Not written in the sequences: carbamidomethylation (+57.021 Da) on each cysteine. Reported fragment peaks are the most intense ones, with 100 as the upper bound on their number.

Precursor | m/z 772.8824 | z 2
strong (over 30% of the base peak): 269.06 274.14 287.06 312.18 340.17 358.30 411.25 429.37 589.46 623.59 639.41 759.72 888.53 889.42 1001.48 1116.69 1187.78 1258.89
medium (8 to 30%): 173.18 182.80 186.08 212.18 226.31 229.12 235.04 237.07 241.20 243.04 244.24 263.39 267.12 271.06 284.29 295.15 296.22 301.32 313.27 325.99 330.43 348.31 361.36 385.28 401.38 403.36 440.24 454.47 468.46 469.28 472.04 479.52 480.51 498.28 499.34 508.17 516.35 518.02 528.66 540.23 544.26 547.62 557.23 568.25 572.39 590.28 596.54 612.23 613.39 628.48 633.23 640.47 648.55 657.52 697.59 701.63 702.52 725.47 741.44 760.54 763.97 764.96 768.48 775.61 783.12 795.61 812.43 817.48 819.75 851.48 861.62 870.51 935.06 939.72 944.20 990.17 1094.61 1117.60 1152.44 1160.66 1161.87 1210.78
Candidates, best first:
1) GGATAADIEGLGEEVR (confidence 0.99)
Mods: none
Error: +1.6 ppm
From protein: UDP-N-acetylenolpyruvoylglucosamine reductase (murB, A9VWV7)
Protein's organism: Methylorubrum extorquens
Measured neutral mass: 1543.750 Da
Fragment matches: b(3) = 186.08, y(2) = 274.14, b(4) = 287.06, b(5)-H2O = 340.17, b(5) = 358.30, a(6) = 401.38, y(3) = 403.36, b(6)-H2O = 411.25, b(6) = 429.37, a(7) = 516.35, b(7) = 544.26, y(5)-NH3 = 572.39, y(5) = 589.46, y(5) iso1 = 590.28, b(8)-H2O = 639.41, b(8)-H2O iso1 = 640.47, b(8) = 657.52, y(6) = 702.52, y(7) = 759.72, y(7) iso1 = 760.54, prec-H2O^2+ = 763.97, b(9)-H2O = 768.48, y(8) = 888.53, y(8) iso1 = 889.42, y(9) = 1001.48, y(10) = 1116.69, y(10) iso1 = 1117.60, y(11) = 1187.78, y(12) = 1258.89

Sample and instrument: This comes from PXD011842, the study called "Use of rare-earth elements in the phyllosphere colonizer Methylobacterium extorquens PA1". Taxon: Methylorubrum extorquens PA1. The digesting enzyme was trypsin. How were the spectra acquired? On Orbitrap Fusion, using HCD. The fragment scans are low resolution (about ±0.5 m/z).